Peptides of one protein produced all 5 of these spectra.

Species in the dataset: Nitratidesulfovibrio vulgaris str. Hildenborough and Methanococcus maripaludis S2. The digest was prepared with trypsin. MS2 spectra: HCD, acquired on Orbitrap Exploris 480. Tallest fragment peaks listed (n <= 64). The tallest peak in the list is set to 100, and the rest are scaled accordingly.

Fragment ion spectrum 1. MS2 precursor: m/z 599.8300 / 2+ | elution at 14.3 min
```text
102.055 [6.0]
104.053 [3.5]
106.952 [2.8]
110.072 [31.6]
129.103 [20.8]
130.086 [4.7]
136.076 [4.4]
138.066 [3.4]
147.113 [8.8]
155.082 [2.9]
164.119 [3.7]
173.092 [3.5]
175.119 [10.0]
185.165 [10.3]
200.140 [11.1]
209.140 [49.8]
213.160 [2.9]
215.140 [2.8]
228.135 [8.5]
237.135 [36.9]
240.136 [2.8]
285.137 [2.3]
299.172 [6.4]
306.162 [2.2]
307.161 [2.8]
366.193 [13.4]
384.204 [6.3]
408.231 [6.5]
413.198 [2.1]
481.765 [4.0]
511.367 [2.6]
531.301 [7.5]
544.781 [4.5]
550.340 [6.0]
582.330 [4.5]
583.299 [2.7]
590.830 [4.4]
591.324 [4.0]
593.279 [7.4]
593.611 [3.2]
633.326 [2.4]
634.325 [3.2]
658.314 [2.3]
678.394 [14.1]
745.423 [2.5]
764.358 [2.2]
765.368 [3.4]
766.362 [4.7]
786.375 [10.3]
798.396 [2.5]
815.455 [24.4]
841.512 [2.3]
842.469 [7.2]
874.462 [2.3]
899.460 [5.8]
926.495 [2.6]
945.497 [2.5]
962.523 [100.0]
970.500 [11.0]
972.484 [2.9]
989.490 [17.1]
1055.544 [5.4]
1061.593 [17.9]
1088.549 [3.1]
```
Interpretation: HVFHQYVLR 99%
Annotation: y_7+ = 962.52 | a_2+ = 209.14 | b_2+ = 237.14 | imm(H) = 110.07 | y_6+ = 815.46 | y_8+ = 1061.59 | y_5+ = 678.39 | b_3-H2O+ = 366.19 | internal-VL-CO = 185.17 | y_1+ = 175.12 | y_8++ = 531.30 | y_6++ = 408.23 | b_3+ = 384.20 | y_4+ = 550.34 | imm(Y) = 136.08 | y_7++ = 481.77 | internal-VL = 213.16 | y_7-NH3+ = 945.50 | internal-FH = 285.14
Probable second peptide in the scan: NIALGASESAHK [z=2] - y_1+ = 147.11 | b_2+ = 228.14 | b_3+ = 299.17 | y_6+ = 658.31 | y_8+ = 786.38 | y_9+ = 899.46 | y_10+ = 970.50

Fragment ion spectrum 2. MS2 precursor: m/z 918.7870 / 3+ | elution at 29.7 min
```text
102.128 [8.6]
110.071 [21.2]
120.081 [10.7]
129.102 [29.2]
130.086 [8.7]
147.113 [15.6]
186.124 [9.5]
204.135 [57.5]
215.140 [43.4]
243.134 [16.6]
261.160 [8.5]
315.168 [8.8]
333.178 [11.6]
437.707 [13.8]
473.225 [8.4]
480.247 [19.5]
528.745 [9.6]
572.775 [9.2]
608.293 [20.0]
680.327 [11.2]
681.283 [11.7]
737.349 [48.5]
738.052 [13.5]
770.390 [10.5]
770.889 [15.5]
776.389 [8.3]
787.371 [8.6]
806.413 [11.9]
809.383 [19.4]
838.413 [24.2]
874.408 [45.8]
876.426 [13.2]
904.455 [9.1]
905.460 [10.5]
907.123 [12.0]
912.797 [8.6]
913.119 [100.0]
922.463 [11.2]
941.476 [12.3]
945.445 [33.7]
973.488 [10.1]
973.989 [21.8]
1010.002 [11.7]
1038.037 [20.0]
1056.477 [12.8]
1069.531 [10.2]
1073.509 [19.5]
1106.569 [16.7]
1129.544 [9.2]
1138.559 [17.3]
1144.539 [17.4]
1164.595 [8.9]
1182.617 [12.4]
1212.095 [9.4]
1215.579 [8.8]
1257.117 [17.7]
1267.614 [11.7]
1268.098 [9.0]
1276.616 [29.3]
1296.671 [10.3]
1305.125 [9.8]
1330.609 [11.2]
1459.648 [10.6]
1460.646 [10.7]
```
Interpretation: EIADDHKLFLIEDAAQAHGAEFEGK 99%
Annotation: y_2+ = 204.14 | y_7+ = 737.35 | y_8+ = 874.41 | a_2+ = 215.14 | y_9+ = 945.45 | y_1-H2O+ = 129.10 | y_18++ isotope = 973.99 | imm(H) = 110.07 | y_12++ = 608.29 | y_4+ = 480.25 | y_10+ = 1073.51 | b_7+ = 809.38 | y_11+ = 1144.54 | b_2+ = 243.13 | y_1+ = 147.11 | b_13++ isotope = 770.89 | y_8++ = 437.71 | y_10-NH3+ = 1056.48 | b_10+ = 1182.62 | b_6+ = 681.28 | y_3+ = 333.18 | b_8+ = 922.46 | y_13+ = 1330.61 | y_6+ = 680.33 | y_14+ isotope = 1460.65 | imm(F) = 120.08 | y_14+ = 1459.65 | b_13++ = 770.39 | b_16++ = 905.46 | b_9+ = 1069.53 | y_18++ = 973.49 | y_10-NH3++ = 528.75 | y_2-H2O+ = 186.12 | y_22-H2O++ = 1212.10 | y_11++ = 572.78 | b_21-NH3++ = 1129.54 | b_8-H2O+ = 904.46 | y_12+ = 1215.58 | y_3-H2O+ = 315.17 | y_1-NH3+ = 130.09 | internal-LF = 261.16 | y_9++ = 473.23

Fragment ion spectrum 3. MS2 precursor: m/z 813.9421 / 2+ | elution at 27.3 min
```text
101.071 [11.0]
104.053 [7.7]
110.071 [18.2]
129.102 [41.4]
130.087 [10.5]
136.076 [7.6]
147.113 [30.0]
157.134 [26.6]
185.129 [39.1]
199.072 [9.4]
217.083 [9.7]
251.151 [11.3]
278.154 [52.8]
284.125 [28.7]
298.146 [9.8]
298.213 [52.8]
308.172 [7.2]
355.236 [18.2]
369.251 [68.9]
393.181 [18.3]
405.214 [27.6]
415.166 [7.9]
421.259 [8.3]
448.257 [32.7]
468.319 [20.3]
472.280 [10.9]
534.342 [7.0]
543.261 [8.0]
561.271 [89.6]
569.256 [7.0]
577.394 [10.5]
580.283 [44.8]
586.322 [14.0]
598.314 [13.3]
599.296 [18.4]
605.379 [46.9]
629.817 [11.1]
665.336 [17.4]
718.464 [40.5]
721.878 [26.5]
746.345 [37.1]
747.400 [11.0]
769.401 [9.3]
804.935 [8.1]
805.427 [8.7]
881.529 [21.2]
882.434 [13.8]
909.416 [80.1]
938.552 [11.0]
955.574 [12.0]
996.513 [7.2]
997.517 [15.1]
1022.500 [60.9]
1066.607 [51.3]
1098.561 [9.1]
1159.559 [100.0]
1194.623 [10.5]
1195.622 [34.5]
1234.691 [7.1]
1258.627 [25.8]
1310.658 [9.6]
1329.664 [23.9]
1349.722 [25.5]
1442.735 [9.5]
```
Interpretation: AIIAVHLYGQPADMK 99%
Annotation: y_10+ = 1159.56 | y_5+ = 561.27 | y_8+ = 909.42 | b_4+ = 369.25 | y_9+ = 1022.50 | y_2+ = 278.15 | b_3+ = 298.21 | b_10+ = 1066.61 | b_6+ = 605.38 | y_10++ = 580.28 | y_1-H2O+ = 129.10 | b_7+ = 718.46 | b_2+ = 185.13 | y_7+ = 746.35 | y_1+ = 147.11 | internal-PAD = 284.13 | a_2+ = 157.13 | y_13++ = 721.88 | y_11+ = 1258.63 | b_13+ = 1349.72 | y_12+ = 1329.66 | b_8+ = 881.53 | b_5+ = 468.32 | y_3+ = 393.18 | imm(H) = 110.07 | y_12++ = 665.34 | internal-HL = 251.15 | y_11++ = 629.82 | imm(Q) = 101.07 | b_9+ = 938.55 | y_1-NH3+ = 130.09 | p-NH3++ = 805.43 | internal-IAVH = 421.26 | p-H2O++ = 804.94 | y_5-H2O+ = 543.26 | internal-PADM = 415.17 | imm(M) = 104.05 | imm(Y) = 136.08 | internal-AVH = 308.17 | b_12+ = 1234.69

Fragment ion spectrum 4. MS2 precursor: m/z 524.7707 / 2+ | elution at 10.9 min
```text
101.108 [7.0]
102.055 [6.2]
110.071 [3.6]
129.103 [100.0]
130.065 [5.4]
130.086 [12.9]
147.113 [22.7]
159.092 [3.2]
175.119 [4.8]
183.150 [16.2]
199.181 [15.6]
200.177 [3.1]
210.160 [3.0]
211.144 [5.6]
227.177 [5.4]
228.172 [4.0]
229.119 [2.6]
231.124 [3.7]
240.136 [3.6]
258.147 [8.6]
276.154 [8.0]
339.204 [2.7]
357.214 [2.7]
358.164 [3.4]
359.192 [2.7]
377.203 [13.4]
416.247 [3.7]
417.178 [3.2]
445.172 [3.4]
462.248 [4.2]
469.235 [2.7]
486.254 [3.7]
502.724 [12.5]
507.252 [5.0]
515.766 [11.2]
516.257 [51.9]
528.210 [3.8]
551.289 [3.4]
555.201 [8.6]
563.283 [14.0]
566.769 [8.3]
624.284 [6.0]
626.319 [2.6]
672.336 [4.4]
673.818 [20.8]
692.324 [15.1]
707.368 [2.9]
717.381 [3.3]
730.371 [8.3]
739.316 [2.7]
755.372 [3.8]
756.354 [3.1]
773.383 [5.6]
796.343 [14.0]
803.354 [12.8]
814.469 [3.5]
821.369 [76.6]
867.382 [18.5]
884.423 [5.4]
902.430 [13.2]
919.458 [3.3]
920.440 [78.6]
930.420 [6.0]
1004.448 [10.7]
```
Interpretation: KVEEWTEK 99%
Annotation: y_1-H2O+ = 129.10 | y_7+ = 920.44 | y_6+ = 821.37 | p-NH3++ = 516.26 | y_1+ = 147.11 | y_5+ = 692.32 | y_4+ = 563.28 | y_3+ = 377.20 | b_7+ = 902.43 | y_1-NH3+ = 130.09 | y_6-H2O+ = 803.35 | p-H2O++ = 515.77 | y_2-H2O+ = 258.15 | y_2+ = 276.15 | a_1+ = 101.11 | imm(E) = 102.06 | b_2-NH3+ = 211.14 | b_6+ = 773.38 | b_7-H2O+ = 884.42 | b_5+ = 672.34 | b_2+ = 228.17 | b_6-H2O+ = 755.37 | b_4+ = 486.25 | internal-EEW = 445.17 | internal-VEE = 358.16 | internal-EWT = 417.18 | imm(W) = 159.09 | a_2+ = 200.18 | b_6-NH3+ = 756.35 | b_2-H2O+ = 210.16 | y_3-H2O+ = 359.19 | b_3+ = 357.21 | b_3-H2O+ = 339.20 | internal-VE = 229.12

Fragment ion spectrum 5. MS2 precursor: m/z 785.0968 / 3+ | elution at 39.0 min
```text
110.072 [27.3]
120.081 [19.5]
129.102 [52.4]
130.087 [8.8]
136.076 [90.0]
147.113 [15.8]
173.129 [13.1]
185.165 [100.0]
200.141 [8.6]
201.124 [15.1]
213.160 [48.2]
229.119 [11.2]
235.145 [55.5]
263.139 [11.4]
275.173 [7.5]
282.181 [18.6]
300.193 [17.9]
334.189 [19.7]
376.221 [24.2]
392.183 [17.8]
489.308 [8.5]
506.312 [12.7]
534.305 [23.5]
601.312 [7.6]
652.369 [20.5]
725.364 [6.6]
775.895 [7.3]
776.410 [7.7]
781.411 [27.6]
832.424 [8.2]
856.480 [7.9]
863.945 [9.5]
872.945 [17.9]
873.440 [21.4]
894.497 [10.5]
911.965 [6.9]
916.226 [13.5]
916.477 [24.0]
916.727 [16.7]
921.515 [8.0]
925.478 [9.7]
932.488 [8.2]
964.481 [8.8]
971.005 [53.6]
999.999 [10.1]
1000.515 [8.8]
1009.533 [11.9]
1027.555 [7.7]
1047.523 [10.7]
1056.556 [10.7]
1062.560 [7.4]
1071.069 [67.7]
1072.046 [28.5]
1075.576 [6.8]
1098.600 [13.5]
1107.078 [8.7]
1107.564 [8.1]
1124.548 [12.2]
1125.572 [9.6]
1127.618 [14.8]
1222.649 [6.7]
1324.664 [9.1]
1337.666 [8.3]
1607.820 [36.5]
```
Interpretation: VLSLPVHPSVSLDDIEYITQK 99%
Annotation: a_2+ = 185.17 | imm(Y) = 136.08 | y_19++ = 1071.07 | y_17++ = 971.01 | y_1-H2O+ = 129.10 | b_2+ = 213.16 | y_14+ = 1607.82 | y_6+ = 781.41 | imm(H) = 110.07 | y_3+ = 376.22 | y_15++ isotope = 873.44 | y_5+ = 652.37 | internal-PVH = 334.19 | b_3-H2O+ = 282.18 | b_3+ = 300.19 | y_15++ = 872.95 | y_1+ = 147.11 | internal-LS = 201.12 | y_20++ = 1127.62 | internal-LS-CO = 173.13 | b_10-H2O++ = 506.31 | y_9+ = 1124.55 | y_8+ = 1009.53 | internal-LD = 229.12 | y_7+ = 894.50 | y_15-H2O++ = 863.95 | y_11+ = 1324.66 | y_1-NH3+ = 130.09 | y_4+ = 489.31 | y_18++ = 1027.56 | y_2+ = 275.17 | y_19-NH3++ = 1062.56

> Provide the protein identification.
DegT/DnrJ/EryC1/StrS aminotransferase (aspB-like1, Q6M0C0, Methanococcus maripaludis).

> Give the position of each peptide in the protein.
AIIAVHLYGQPADMK (121-135), EIADDHKLFLIEDAAQAHGAEFEGK (139-163), KVEEWTEK (238-245), HVFHQYVLR (274-282), VLSLPVHPSVSLDDIEYITQK (339-359).

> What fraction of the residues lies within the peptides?
That is 78 of 367 residues, so 21%.